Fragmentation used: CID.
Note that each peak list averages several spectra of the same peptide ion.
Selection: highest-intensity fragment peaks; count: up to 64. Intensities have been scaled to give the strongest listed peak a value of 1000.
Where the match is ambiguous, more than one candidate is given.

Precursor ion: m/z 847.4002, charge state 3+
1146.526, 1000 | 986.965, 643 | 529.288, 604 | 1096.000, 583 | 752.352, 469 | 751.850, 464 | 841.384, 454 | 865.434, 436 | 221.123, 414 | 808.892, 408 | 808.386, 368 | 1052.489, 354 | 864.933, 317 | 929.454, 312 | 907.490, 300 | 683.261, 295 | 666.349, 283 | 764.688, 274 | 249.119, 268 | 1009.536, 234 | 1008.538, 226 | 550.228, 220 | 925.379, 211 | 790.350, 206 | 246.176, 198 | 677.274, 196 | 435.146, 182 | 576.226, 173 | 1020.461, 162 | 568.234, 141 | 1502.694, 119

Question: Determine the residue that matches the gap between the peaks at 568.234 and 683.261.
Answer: Observed difference: 115.027. Matching residue: aspartate (D). Residue mass: 115.027.

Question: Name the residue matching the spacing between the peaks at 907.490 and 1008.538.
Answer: Difference 101.048, in line with threonine (T) (residue mass 101.048).

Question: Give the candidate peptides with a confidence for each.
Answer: TFTSMDELISDYETGALHPADVK
P(correct): 99%
Close rivals: none found

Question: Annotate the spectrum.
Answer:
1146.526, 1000 [y21++] | 986.965, 643 [y18++] | 529.288, 604 [y5] | 1096.000, 583 [y20++] | 752.352, 469 [y14++ isotope] | 751.850, 464 [y14++] | 841.384, 454 [prec-H2O+++] | 865.434, 436 [y16++ isotope] | 221.123, 414 [a2] | 808.892, 408 [y15++ isotope] | 808.386, 368 [y15++] | 1052.489, 354 [y19++] | 864.933, 317 [y16++] | 929.454, 312 [y17++] | 907.490, 300 [y9] | 683.261, 295 [b6] | 666.349, 283 [y6] | 764.688, 274 [y21+++] | 249.119, 268 [b2] | 1009.536, 234 [y10 isotope] | 1008.538, 226 [y10] | 550.228, 220 [b5-H2O] | 925.379, 211 [b8] | 790.350, 206 [none] | 246.176, 198 [y2] | 677.274, 196 [none] | 435.146, 182 [internal TSMD] | 576.226, 173 [none] | 1020.461, 162 [b9-H2O] | 568.234, 141 [b5] | 1502.694, 119 [y14]